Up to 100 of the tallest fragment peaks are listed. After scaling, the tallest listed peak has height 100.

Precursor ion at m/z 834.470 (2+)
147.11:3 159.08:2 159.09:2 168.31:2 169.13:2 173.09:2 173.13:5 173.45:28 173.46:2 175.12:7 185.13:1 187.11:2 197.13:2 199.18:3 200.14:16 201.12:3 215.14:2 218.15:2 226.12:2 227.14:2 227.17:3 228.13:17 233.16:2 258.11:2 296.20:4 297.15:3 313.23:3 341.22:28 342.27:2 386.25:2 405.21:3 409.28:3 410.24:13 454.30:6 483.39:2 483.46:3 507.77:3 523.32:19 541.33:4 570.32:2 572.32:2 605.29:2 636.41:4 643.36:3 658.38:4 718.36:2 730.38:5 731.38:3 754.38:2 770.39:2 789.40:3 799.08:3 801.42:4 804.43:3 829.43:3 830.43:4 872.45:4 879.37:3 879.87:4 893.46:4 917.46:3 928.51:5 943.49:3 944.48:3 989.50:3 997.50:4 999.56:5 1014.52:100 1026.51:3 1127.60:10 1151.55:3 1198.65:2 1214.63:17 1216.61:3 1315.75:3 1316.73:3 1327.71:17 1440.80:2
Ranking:
1. NLILSIPQALAETER | 99%
Modified residues: none
Monoisotopic mass: 1666.9254 Da
Bond coverage: 11 of 14
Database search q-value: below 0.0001
Protein match: UPF0210 protein ABID13_004958 (ABID13_004958, A0AA41FGY4)
Residues: 131-145
Taxon: Enterocloster citroniae
Neutral mass: 1666.925 Da
Stretches of unproven order: N1-L2, A11-E12, T13-E14
Marked peaks: LS-28 internal (173.13), y1 (175.12), AL internal (185.13), LI-28 internal (199.18), a2 (200.14), LS internal (201.12), PQ internal (226.12), LI internal (227.17), b2 (228.13), PQA internal (297.15), a3 (313.23), b3 (341.22), y3 (405.21), IPQA internal (410.24), b4 (454.30), y9^2+ (507.77), b5-18 (523.32), b5 (541.33), y5 (605.29), b6-18 (636.41), y6 (718.36), y7 (789.40), y8 (917.46), y9-17 (997.50), y9 (1014.52), y10 (1127.60), y11 (1214.63), y12 (1327.71), y13 (1440.80)

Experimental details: The sample: material: cell lysate; treatment: vehicle (DMSO); time: 4 h. enzyme=trypsin. For these measurements the instrument was Orbitrap Fusion.